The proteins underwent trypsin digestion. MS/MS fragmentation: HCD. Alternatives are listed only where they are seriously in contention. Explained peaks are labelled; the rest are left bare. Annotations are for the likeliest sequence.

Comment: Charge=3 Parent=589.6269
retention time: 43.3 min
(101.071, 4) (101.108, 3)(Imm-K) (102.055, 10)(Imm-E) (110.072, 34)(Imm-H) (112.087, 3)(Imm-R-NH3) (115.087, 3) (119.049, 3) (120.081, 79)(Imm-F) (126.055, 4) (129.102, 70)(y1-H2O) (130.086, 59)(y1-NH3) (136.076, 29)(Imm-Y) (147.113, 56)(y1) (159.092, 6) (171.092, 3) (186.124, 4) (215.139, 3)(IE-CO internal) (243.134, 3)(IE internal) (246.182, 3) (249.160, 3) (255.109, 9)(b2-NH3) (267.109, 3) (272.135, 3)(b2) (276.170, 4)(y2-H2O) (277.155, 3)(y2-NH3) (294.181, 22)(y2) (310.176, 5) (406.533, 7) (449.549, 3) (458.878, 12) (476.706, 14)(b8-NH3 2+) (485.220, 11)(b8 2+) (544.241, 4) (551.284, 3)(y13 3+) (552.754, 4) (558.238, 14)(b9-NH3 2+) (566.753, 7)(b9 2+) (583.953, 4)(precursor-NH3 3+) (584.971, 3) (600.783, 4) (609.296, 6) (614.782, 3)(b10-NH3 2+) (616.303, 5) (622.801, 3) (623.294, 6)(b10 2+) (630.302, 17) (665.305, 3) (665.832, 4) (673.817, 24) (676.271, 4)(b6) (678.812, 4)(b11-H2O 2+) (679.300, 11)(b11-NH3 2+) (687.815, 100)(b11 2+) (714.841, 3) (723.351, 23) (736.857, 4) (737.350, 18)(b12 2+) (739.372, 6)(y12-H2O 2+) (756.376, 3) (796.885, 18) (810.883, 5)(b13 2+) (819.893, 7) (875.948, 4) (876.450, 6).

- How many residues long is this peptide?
  A total of 14 residues.

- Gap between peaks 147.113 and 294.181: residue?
  A residue mass of 147.068, that of phenylalanine (F), matches the observed gap of 147.068.

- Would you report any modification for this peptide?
  The answer is no.

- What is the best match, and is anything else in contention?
  1. DRESMGHRYIEVFK (prob. 99%)